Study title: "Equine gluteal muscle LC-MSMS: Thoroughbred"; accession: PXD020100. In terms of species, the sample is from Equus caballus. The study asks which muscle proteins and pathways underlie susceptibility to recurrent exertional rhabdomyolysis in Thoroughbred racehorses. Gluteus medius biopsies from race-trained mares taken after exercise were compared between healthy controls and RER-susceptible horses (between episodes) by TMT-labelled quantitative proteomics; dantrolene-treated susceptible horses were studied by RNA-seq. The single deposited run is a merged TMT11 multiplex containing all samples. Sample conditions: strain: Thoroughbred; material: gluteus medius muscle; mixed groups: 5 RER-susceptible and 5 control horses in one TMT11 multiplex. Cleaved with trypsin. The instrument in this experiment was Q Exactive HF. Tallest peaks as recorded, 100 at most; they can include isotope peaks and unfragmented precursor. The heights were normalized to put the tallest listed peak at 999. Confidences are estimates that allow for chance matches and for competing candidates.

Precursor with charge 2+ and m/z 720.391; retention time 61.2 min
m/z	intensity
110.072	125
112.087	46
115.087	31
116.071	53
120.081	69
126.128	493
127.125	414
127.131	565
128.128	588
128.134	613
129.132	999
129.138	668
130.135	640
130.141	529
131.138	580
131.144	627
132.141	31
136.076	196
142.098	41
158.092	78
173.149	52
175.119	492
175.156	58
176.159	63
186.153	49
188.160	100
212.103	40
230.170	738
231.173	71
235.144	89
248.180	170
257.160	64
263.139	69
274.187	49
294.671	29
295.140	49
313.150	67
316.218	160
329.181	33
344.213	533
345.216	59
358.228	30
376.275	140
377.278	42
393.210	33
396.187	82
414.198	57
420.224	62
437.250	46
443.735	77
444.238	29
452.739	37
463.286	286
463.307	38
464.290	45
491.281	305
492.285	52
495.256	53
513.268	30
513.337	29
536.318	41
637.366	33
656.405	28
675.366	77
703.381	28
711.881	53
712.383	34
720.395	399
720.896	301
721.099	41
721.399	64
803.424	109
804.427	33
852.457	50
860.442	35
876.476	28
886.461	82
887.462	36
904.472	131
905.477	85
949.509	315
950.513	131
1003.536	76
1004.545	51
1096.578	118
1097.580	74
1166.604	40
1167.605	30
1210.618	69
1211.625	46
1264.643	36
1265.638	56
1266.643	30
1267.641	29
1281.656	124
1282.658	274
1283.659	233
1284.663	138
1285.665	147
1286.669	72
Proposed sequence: (tmt)-NFPSQTVYVR (confident)
Modified residues: a TMT 6/10/11-plex tag on the N-terminus; Share of listed intensity explained: 82%; Cleavages seen: 9 of 9; Protein match: Titin (TTN, A0A5F5PKC5); Location: 27370-27379
Peak identities:
112.09 → Imm-R-NH3
120.08 → Imm-F
126.13 → tag reporter
127.13 → tag reporter
127.13 → tag reporter
128.13 → tag reporter
128.13 → tag reporter
129.13 → tag reporter
129.14 → tag reporter
130.14 → tag reporter
130.14 → tag reporter
131.14 → tag reporter
131.14 → tag reporter
132.14 → tag reporter 13C
136.08 → Imm-Y
158.09 → y1-NH3
175.12 → y1
230.17 → intact tag
231.17 → intact tag 13C
235.14 → int VY-CO
257.16 → y2-NH3
263.14 → int VY
274.19 → y2
295.14 → int PSQ-H2O
313.15 → int PSQ
316.22 → a1
329.18 → int QTV
344.21 → b1
345.22 → b1 13C
414.20 → int PSQT
420.22 → y3-NH3
437.25 → y3
463.29 → a2
464.29 → a2 13C
491.28 → b2
492.29 → b2 13C
513.27 → int PSQTV
536.32 → y4
637.37 → y5
675.37 → b4
711.88 → parent-NH3++
712.38 → parent-NH3++ 13C
720.40 → parent++
720.90 → parent++ 13C
721.40 → parent++ 13C2
803.42 → b5
804.43 → b5 13C
852.46 → y7
876.48 → a6
886.46 → b6-H2O
887.46 → b6-H2O 13C
904.47 → b6
905.48 → b6 13C
949.51 → y8
950.51 → y8 13C
1003.54 → b7
1004.55 → b7 13C
1096.58 → y9
1097.58 → y9 13C
1166.60 → b8
1167.61 → b8 13C